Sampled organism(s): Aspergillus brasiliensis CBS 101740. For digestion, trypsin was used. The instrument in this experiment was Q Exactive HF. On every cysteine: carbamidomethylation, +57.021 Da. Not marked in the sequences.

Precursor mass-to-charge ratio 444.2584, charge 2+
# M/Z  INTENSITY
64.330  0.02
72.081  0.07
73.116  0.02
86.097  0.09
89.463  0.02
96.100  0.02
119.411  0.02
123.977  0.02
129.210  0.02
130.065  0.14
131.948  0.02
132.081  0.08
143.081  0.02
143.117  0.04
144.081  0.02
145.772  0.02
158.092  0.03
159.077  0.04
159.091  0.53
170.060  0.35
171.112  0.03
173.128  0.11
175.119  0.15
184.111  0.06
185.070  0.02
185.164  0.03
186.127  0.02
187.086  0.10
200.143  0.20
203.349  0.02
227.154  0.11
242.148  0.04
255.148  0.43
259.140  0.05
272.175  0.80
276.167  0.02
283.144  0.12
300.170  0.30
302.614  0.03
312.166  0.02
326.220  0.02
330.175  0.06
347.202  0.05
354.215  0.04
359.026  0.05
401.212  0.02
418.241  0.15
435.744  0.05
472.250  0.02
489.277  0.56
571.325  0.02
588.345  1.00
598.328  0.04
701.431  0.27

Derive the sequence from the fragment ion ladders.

The 2+ precursor ion, m/z 444.2584, has neutral mass 886.502 Da.

y series | from C-terminus | start H2O + H+ (19.018):
y1 175.119: +156.101 = R
y2 276.167: +101.048 = T
y3 347.202: +71.035 = A
y4 418.241: +71.039 = A
y5 489.277: +71.036 = A
y6 588.345: +99.068 = V
y7 701.431: +113.086 = L/I
How far from the last y ion to MH+? 186.08 = W

Answer: the peptide is WLVAAATR, with calculated mass 886.502 Da. Telling L from I takes more than these masses.

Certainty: firm
Peaks accounted for:
| m/z | ion |
|---|---|
| 175.119 | y1 |
| 276.167 | y2 |
| 347.202 | y3 |
| 418.241 | y4 |
| 489.277 | y5 |
| 588.345 | y6 |
| 701.431 | y7 |
| 300.170 | b2 |
| 158.092 | y1-NH3 |
| 259.140 | y2-NH3 |
| 330.175 | y3-NH3 |
| 401.212 | y4-NH3 |
| 472.250 | y5-NH3 |
| 571.325 | y6-NH3 |
| 272.175 | a2 |
| 435.744 | p-NH3 2+ |
| 143.081 | int(AA) |
| 143.117 | int(VA-CO) |
| 171.112 | int(VA) |
| 242.148 | int(VAA) |
| 72.081 | imm(V) |
| 86.097 | imm(L/I) |
| 159.091 | imm(W) |